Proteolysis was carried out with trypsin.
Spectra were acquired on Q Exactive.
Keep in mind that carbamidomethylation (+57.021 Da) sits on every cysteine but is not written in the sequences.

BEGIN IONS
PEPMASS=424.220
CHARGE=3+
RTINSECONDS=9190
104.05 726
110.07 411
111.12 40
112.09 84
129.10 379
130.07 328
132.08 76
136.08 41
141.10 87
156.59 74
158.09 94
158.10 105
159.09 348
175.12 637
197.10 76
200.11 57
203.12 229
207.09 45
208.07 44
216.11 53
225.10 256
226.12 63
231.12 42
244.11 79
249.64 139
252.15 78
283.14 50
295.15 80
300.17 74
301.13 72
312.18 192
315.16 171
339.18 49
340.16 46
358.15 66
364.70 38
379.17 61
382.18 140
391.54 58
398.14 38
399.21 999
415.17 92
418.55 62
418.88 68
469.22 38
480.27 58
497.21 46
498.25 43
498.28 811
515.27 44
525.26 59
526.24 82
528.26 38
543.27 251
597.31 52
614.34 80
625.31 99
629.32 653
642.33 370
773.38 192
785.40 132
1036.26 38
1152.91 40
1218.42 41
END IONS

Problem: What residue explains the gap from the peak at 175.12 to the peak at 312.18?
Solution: The separation is 137.06, consistent with histidine (H) at residue mass 137.06.

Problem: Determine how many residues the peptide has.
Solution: Number of residues: 11.

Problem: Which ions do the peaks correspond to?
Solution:
ion	m/z
y1 +R	175.12
y2 +H	312.18
y2^2	156.59
y3 +S	399.21
y3^2	200.11
y4 +V	498.28
y4^2	249.64
y5 +M	629.32
y5^2	315.16
y6^2 +V	364.70
y7 +G	785.40
b3 +KNG	300.17
b5 +WG	543.27
b6 +V	642.33
b7 +M	773.38
y1-17	158.09
y2-17	295.15
y3-17	382.18
y4-18	480.27
b2-17	226.12
b3-17	283.14
b4-17	469.22
b5-18	525.26
b5-17	526.24
b6-17	625.31
a5	515.27
a6	614.34
precursor-17^3	418.55
int. SH-28	197.10
int. VM-28	203.12
int. SH-18	207.09
int. GW-28	216.11
int. SH	225.10
int. VM	231.12
int. GW	244.11
int. GWG	301.13
int. NGW	358.15
int. NGWG	415.17
M immonium	104.05
H immonium	110.07
R-17 immonium	112.09
W immonium	159.09
precursor-17^3 iso1	418.88

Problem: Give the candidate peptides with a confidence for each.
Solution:
- KNGWGVMVSHR: 99%

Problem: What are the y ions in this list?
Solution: y1, y2, y3, y4, y5, y6 and y7.

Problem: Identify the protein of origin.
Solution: Enolase (W5XWA0), residues 365 to 375 (other genes whose proteins hold it: 2).